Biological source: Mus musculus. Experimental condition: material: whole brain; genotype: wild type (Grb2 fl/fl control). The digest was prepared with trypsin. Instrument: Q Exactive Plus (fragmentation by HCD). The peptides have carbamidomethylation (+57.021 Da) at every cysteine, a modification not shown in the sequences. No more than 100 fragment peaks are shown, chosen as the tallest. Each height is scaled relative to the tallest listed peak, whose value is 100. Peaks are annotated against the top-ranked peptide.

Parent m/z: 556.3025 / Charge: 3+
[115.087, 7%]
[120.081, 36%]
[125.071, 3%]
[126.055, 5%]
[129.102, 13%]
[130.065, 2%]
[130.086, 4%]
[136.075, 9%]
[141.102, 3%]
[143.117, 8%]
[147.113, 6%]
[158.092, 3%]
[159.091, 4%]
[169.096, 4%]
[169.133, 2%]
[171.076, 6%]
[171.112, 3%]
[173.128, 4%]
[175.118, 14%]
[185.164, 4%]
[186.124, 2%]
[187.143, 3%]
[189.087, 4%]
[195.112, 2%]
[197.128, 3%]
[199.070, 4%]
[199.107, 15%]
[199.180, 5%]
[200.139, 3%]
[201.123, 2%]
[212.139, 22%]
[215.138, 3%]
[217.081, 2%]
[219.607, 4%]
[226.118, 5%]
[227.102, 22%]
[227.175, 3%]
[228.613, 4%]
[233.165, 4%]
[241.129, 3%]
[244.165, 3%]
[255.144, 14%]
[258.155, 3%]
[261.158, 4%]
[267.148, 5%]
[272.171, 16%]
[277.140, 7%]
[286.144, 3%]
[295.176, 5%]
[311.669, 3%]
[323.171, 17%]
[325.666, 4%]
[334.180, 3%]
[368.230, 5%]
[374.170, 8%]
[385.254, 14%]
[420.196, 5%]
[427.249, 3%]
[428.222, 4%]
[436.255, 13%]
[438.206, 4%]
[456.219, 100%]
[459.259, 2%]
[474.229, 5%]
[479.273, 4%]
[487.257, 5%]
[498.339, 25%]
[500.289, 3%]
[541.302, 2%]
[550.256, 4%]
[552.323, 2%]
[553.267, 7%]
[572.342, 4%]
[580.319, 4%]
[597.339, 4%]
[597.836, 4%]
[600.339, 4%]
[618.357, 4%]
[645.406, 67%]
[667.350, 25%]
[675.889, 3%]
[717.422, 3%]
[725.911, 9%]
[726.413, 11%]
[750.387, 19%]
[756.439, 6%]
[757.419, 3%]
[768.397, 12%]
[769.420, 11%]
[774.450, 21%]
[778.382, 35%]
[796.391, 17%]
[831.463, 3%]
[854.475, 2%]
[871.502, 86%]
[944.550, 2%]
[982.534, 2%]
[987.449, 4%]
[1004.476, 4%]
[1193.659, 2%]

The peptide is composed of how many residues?
The peptide is 14 residues long.

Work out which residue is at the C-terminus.
Arginine, symbol R.

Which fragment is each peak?
175.12 is y1 | 272.17 is y2 | 385.25 is y3 | 498.34 is y4 | 645.41 is y5 | 774.45 is y6 | 871.50 is y7 | 436.26 is y7 2+ | 500.29 is y8 2+ | 1193.66 is y10 | 597.34 is y10 2+ | 725.91 is y12 2+ | 769.42 is y13 2+ | 217.08 is b2 | 474.23 is b4 | 286.14 is b5 2+ | 796.39 is b7 | 158.09 is y1-NH3 | 255.14 is y2-NH3 | 368.23 is y3-NH3 | 756.44 is y6-H2O | 757.42 is y6-NH3 | 854.48 is y7-NH3 | 427.25 is y7-H2O 2+ | 982.53 is y8-NH3 | 199.07 is b2-H2O | 456.22 is b4-H2O | 228.61 is b4-H2O 2+ | 553.27 is b5-H2O | 277.14 is b5-H2O 2+ | 325.67 is b6-H2O 2+ | 778.38 is b7-H2O | 1004.48 is b9-H2O | 189.09 is a2 | 768.40 is a7 | 195.11 is internal-PP | 199.11 is internal-PE-CO | 199.18 is internal-LL-CO | 226.12 is internal-PQ | 227.10 is internal-PE | 227.18 is internal-LL | 233.17 is internal-FL-CO | 258.16 is internal-TR | 261.16 is internal-FL | 323.17 is internal-PPQ | 374.17 is internal-PEF | 479.27 is internal-RPPQ | 487.26 is internal-PEFL | 600.34 is internal-PEFLL | 120.08 is immonium F | 597.84 is y10 2+ isotope | 726.41 is y12 2+ isotope

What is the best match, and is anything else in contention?
ESTRPPQPEFLLPR [very high, 99%]

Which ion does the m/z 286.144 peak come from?
The peak at m/z 286.144 is b5 2+: the first 5 residues (ESTRP), charge 2+.